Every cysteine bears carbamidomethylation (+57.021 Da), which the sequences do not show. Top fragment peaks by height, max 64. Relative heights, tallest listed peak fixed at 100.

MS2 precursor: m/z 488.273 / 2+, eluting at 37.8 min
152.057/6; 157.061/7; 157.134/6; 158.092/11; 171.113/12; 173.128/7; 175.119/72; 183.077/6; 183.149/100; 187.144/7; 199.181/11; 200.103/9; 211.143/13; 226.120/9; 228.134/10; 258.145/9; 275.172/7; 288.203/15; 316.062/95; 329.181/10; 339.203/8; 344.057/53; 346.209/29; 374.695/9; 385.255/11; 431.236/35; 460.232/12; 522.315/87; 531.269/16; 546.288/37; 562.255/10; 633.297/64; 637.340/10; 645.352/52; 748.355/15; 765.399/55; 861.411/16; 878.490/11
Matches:
#1 PIQDHPLR [almost certain]
PTMs: none
Bonds covered: 7 of 7
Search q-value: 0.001
Species: Ruegeria pomeroyi
Observed mass: 974.531 Da
Specificity: one end was not made by the enzyme
Assigned peaks: a2 (183.149), y4 (522.315), y1 (175.119), y6 (765.399), y7-NH3++ (431.236), y2 (288.203), b2 (211.143), y3 (385.255), y1-NH3 (158.092), y7 (878.490), y5 (637.340), b3 (339.203)

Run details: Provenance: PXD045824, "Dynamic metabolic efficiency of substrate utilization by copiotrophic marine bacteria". The study covers Alteromonas macleodii and Ruegeria pomeroyi DSS-3. The sample: strain: DSS-3; material: cells; medium: acetate. Digestion: trypsin. Acquisition was done on Orbitrap Fusion.